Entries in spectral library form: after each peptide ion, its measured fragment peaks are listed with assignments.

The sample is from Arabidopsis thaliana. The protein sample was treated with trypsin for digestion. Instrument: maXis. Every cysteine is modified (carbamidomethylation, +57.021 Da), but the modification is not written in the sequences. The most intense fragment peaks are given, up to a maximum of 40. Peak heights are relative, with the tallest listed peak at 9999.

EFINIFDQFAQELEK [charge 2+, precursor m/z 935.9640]
228.1350	1142 internal IN
258.1086	865 internal QE
277.1153	1640 b2
342.1866	805
354.1663	894
372.1798	1175
390.2042	1843 b3
409.1860	814
458.2396	1106
467.1986	782
487.2209	1400 b4-NH3
504.2438	2954 b4
518.2825	1061 y4
520.2517	910
543.3286	1206
557.3477	752
571.3229	1247
572.3087	2467
585.2856	999
589.3256	992
599.3194	2002 b5-H2O
600.3016	2171 b5-NH3
617.3257	4648 b5
646.3354	1516 y5
717.3782	2400 y6
761.3729	967
777.3922	1030
864.4424	2328 y7
887.4276	784
907.4181	1372
928.4750	776
992.5029	905 y8
1006.5052	954
1107.5378	2381 y9
1254.5990	9999 y10
1263.5916	1076
1367.6733	1628 y11
1367.7173	778
1481.7363	2168 y12
1594.8336	755 y13
Confidence: very high, 99%

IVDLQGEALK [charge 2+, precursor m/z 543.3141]
204.1340	1048
254.1460	1582
258.1088	1033 internal GEA
262.1515	1659
270.1810	1210
287.1348	981
298.1043	1174
315.1308	2580 internal QGE
317.2183	3571
327.1653	884
328.1868	3725 b3
331.2345	2213 y3
339.1669	1036
357.1734	1611
369.1376	1697
371.1938	824 internal GEAL
386.1670	1044 internal QGEA
411.2348	891
414.1951	1727 internal DLQG
429.2448	1822
430.3026	1593
442.2639	857 y4-H2O
453.2149	1168
460.2763	1244 y4
471.2609	1262
482.2263	1299
484.1658	1254
499.2490	855
517.2959	7255 y5
591.3045	1220
596.2667	907
614.2769	2055
628.3275	2632 y6-NH3
645.3572	1931 y6
704.3715	1344
758.4398	3681 y7
759.4029	1710
846.4343	906
873.4658	9999 y8
972.5358	2641 y9
Confidence: very high, 99%